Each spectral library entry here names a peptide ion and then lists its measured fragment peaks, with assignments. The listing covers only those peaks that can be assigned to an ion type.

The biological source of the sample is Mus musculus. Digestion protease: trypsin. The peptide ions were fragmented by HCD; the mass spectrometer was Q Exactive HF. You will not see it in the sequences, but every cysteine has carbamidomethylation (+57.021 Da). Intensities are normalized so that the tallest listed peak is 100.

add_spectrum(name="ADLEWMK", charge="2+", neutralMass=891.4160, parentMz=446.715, mzs=[86.097, 159.076, 464.232, 187.071, 147.112, 278.153, 159.092, 129.102, 593.274, 706.359, 84.081, 429.212, 201.123, 130.086, 243.134, 316.129, 358.162, 575.263, 215.138, 821.382, 229.117, 104.053, 102.055, 260.141], intensities=[100.00, 43.90, 37.13, 35.82, 28.96, 28.00, 27.39, 22.38, 22.29, 21.57, 17.50, 16.82, 14.27, 14.01, 9.81, 9.19, 9.16, 8.54, 7.87, 7.72, 7.10, 6.60, 4.91, 4.47], ann=["imm. L/I", "a(2)", "y(3)", "b(2)", "y(1)", "y(2)", "imm. W", "y(1)-H2O", "y(4)", "y(5)", "imm. K-NH3", "int(LEW)", "int(DL-CO)", "y(1)-NH3", "int(LE)", "int(EW)", "int(DLE)", "y(4)-H2O", "int(LE-CO)", "y(6)", "int(DL)", "imm. M", "imm. E", "y(2)-H2O"])
Assignment confidence: very high

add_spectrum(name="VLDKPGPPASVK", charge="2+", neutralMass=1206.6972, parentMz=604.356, mzs=[752.430, 129.102, 244.129, 185.165, 995.551, 598.356, 213.159, 328.187, 440.766, 147.113, 655.378, 84.081, 554.819, 86.097, 734.413, 880.529, 130.086, 376.720, 498.280, 357.214, 420.227, 962.532, 501.305, 333.213, 507.255, 246.181, 1108.639, 580.346, 456.282], intensities=[100.00, 44.07, 35.84, 26.34, 13.21, 12.65, 12.41, 10.57, 10.16, 9.80, 8.50, 7.82, 7.14, 6.32, 5.74, 5.68, 5.15, 4.87, 4.29, 4.06, 3.60, 3.56, 3.24, 2.52, 2.46, 2.26, 2.07, 1.90, 1.79], ann=["y(8)", "y(1)-H2O", "int(DK)", "a(2)", "y(10)", "y(6)", "b(2)", "b(3)", "y(9)++", "y(1)", "y(7)", "imm. K-NH3", "y(11)++", "imm. L/I", "y(8)-H2O", "y(9)", "y(1)-NH3", "y(8)++", "y(10)++", "int(LDK)", "int(PGPPA)", "b(10)", "y(5)", "y(3)", "int(PGPPAS)", "y(2)", "y(11)", "y(6)-H2O", "b(4)"])
Assignment confidence: very high

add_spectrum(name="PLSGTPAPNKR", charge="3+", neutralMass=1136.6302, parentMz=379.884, mzs=[514.310, 682.401, 456.245, 183.150, 175.119, 86.097, 438.235, 341.703, 257.658, 417.254, 585.343, 211.143, 84.081, 169.097, 141.102, 497.285, 464.254, 303.214, 246.109, 520.801, 298.179], intensities=[100.00, 45.17, 39.94, 35.50, 32.67, 31.79, 31.40, 26.64, 22.17, 12.68, 11.58, 10.91, 10.42, 8.10, 8.02, 7.97, 7.12, 6.66, 6.16, 5.33, 4.98], ann=["y(4)", "y(6)", "b(5)", "a(2)", "y(1)", "imm. L/I", "b(5)-H2O", "y(6)++", "y(4)++", "y(3)", "y(5)", "b(2)", "imm. K-NH3", "int(PA)", "int(PA-CO)", "y(4)-NH3", "y(9)++", "y(2)", "int(SGT)", "y(10)++", "b(3)"])
Assignment confidence: very high

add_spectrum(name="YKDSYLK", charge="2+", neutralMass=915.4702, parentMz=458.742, mzs=[129.102, 136.076, 625.319, 84.081, 147.113, 86.097, 223.108, 130.086, 260.197, 348.118, 366.130, 510.292, 377.210, 753.414, 368.697, 251.103, 275.139, 292.166, 607.308, 264.170, 479.217], intensities=[100.00, 61.33, 31.86, 28.88, 23.27, 17.50, 14.90, 12.98, 8.28, 8.23, 7.88, 7.62, 7.57, 7.39, 6.86, 5.76, 3.74, 3.72, 3.56, 2.97, 2.86], ann=["y(1)-H2O", "imm. Y", "y(5)", "imm. K-NH3", "y(1)", "imm. L/I", "int(SY-CO)", "y(1)-NH3", "y(2)", "int(DSY-H2O)", "int(DSY)", "y(4)", "y(6)++", "y(6)", "y(6)-NH3++", "int(SY)", "b(2)-NH3", "b(2)", "y(5)-H2O", "a(2)", "int(DSYL)"])
Assignment confidence: very high

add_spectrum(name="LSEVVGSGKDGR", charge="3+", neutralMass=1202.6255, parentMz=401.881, mzs=[86.097, 84.081, 676.337, 232.141, 775.404, 175.119, 201.124, 388.206, 316.149, 173.128, 338.672, 619.319, 102.056, 183.113, 437.740], intensities=[100.00, 90.15, 54.77, 39.16, 29.91, 19.17, 19.17, 19.10, 17.38, 15.67, 12.21, 10.50, 9.50, 9.20, 8.74], ann=["imm. L/I", "imm. K-NH3", "y(7)", "y(2)", "y(8)", "y(1)", "b(2)", "y(8)++", "int(SEV)", "a(2)", "y(7)++", "y(6)", "imm. E", "b(2)-H2O", "y(9)++"])
Assignment confidence: very high